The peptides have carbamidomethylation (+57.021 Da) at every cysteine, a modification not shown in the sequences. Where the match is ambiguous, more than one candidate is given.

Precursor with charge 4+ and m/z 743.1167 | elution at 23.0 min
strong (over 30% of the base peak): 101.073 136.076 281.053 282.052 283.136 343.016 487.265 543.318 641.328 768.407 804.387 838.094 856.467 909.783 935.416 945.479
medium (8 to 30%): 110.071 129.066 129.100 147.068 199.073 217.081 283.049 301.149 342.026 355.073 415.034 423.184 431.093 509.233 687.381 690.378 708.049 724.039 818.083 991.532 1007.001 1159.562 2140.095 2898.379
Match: AGNSELEEHIAIRPTSETVMYPYYAK (0.90)
Modifications: none; Formula: C132H201N33O43S; Calculated mass: 2968.4277 Da; Mass error: +3.4 ppm; Explained intensity: 39%; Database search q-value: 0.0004; Precursor neutral mass: 2968.438 Da; Order not fixed by the main ion series: S4-E8, H9-I10, A11-V19, P22-K26
Labelled peaks: {"641.328": "y5", "136.076": "immonium Y", "804.387": "y6", "945.479": "y16^2", "909.783": "y23^3", "935.416": "y7", "2898.379": "y25", "2140.095": "y18", "509.233": "y8-NH3^2", "110.071": "immonium H", "129.066": "b2"}

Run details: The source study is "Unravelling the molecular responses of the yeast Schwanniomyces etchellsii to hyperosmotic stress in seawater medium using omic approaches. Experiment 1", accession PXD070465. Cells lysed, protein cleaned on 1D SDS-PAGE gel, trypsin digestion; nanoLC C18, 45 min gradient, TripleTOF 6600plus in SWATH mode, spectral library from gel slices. Experimental condition: organism: Schwanniomyces etchellsii; strain: CECT 11406; material: yeast cells. Digestion of the proteins employed trypsin. MS/MS acquired on TripleTOF 6600+.